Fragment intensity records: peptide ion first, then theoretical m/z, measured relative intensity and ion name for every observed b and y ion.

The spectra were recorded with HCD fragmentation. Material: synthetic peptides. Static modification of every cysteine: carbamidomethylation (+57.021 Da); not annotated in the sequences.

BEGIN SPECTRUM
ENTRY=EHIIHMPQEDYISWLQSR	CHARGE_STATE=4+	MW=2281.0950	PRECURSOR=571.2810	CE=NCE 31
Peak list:
615.7822;100.00 b10++
776.4050;90.72 y6
503.2936;88.09 y4
390.2096;61.62 y3
689.3729;45.09 y5
697.3139;36.13 b11++
761.3702;20.67 y12++
761.3763;20.67 b6
267.1088;18.10 b2
262.1510;12.48 y2
380.1928;11.23 b3
175.1190;11.00 y1
630.3358;10.75 b5
558.2687;9.64 b9++
1230.5571;9.38 b10
753.8559;8.91 b12++
797.3719;8.83 b13++
674.3243;7.14 b16+++
345.1901;6.09 y5++
493.2769;5.83 b4
493.7475;5.27 b8++
1393.6205;2.68 b11
388.7061;2.47 y6++
986.4877;2.08 b8
252.1505;1.79 y4++
END SPECTRUM

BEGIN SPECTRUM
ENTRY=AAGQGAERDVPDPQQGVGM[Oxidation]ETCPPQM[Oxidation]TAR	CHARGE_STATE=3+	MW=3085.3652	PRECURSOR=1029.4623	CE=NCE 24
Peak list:
816.4033;100.00 y7
955.4592;76.22 b10
408.7053;65.38 y7++
960.4241;58.64 y17++
1167.5389;52.83 b12
1066.4639;47.83 y19++
838.9030;32.13 b17++
1410.5811;27.00 y12
789.3688;26.37 b16++
976.4339;25.27 y8
1135.9918;22.08 b22++
783.8391;18.57 y14++
760.8580;18.49 b15++
1077.4816;16.28 y9
847.8684;15.41 y15++
705.7941;13.38 y12++
1055.9766;10.96 b21++
1392.6503;10.96 b14
719.3505;9.92 y6
1206.5242;9.59 y10
1520.7089;9.54 b15
347.2037;9.50 y3
1005.4527;9.27 b20++
940.9314;9.02 b19++
1566.6709;8.64 y14
175.1190;7.75 y1
488.7206;7.58 y8++
494.2391;7.03 y4
246.1561;6.72 y2
696.8287;6.46 b14++
856.3907;6.37 b9
1676.7987;6.24 b17
867.4137;5.39 b18++
1353.5596;4.95 y11
755.3284;4.12 y13++
328.1616;3.45 b4
1577.7302;3.20 b16
1115.9982;3.04 y20++
677.2834;3.03 y11++
1380.1127;2.98 y25++
741.3638;2.83 b8
143.0815;2.78 b2
456.2201;2.64 b6
1251.5621;2.18 y22++
526.7596;1.87 b11++
1184.5183;1.80 b23++
1694.7295;1.70 y15
1509.6494;1.65 y13
1370.5917;1.57 b26++
478.2332;1.50 b10++
1052.5120;1.48 b11
622.2977;1.45 y5
632.7994;1.43 b13++
1173.5116;1.40 y21++
1297.0740;1.28 b25++
911.8976;1.26 y16++
539.2444;1.23 y9++
1351.6021;1.17 y24++
585.2627;1.12 b7
200.1030;0.95 b3
584.2731;0.82 b12++
360.1789;0.62 y6++
END SPECTRUM

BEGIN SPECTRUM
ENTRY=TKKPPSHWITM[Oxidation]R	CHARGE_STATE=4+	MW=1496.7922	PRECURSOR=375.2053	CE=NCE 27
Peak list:
359.2064;100.00 b9+++
423.2020;61.23 y3
481.7640;44.97 b8++
388.7243;34.67 b7++
175.1190;15.89 y1
570.7845;14.18 y9++
522.2582;14.15 y8++
536.2861;11.52 y4
230.1499;10.88 b2
322.1544;9.83 y2
321.5117;8.93 b8+++
423.5571;8.42 y10+++
466.2555;7.12 y11+++
361.6863;6.79 y5++
538.3060;6.05 b9++
380.8588;4.66 y9+++
212.1047;4.18 y3++
430.2158;4.13 y6++
722.3654;4.13 y5
473.7318;2.86 y7++
776.4413;2.17 b7
END SPECTRUM

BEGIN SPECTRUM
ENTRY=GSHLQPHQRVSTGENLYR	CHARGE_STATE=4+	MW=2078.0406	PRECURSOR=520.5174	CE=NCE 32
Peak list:
521.2705;100.00 b9++
338.1823;46.95 y2
565.3093;31.64 y4
175.1190;29.44 y1
451.2664;22.72 y3
282.1197;21.68 b3
778.9000;19.45 y13++
661.8442;17.93 y11++
523.2623;17.58 b5
395.2037;14.07 b4
730.3737;13.32 y12++
487.2515;13.17 y12+++
694.3519;11.13 y5
751.3734;9.72 y6
693.3553;9.53 b13++
519.6025;8.98 y13+++
757.8766;8.91 b14++
145.0608;8.52 b2
842.9293;6.11 y14++
462.5726;5.82 b13+++
443.5655;5.65 b12+++
570.8047;4.94 b10++
562.2886;4.58 y14+++
505.5868;4.14 b14+++
347.6796;3.37 y5++
END SPECTRUM

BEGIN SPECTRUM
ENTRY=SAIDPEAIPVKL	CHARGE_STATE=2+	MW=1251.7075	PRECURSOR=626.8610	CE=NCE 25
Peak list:
866.5346;100.00 y8
456.3181;94.29 y4
981.5615;69.78 y9
433.7709;52.54 y8++
797.4039;46.73 b8
387.1874;36.38 b4
159.0764;29.00 b2
260.1969;26.05 y2
272.1605;22.53 b3
1094.6456;19.43 y10
547.8264;16.89 y10++
132.1019;16.31 y1
993.5251;13.89 b10
684.3199;13.35 b7
491.2844;10.13 y9++
569.4021;5.58 y5
769.4818;3.27 y7
END SPECTRUM

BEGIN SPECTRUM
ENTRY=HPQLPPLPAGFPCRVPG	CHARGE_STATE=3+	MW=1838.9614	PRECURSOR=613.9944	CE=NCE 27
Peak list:
685.3450;100.00 y6
783.4512;75.83 b7
529.2660;41.09 y10++
343.1761;35.55 y6++
287.1608;35.35 b5++
889.4349;33.94 y8
173.0921;27.27 y2
1057.5248;27.08 y10
476.2616;24.30 b4
1008.5625;18.48 b10
960.4720;16.50 y9
335.6872;16.36 b6++
834.4456;14.97 b15++
832.4134;6.70 y7
504.7849;6.15 b10++
440.7556;5.55 b8++
573.3143;5.29 b5
235.1190;4.93 b2
END SPECTRUM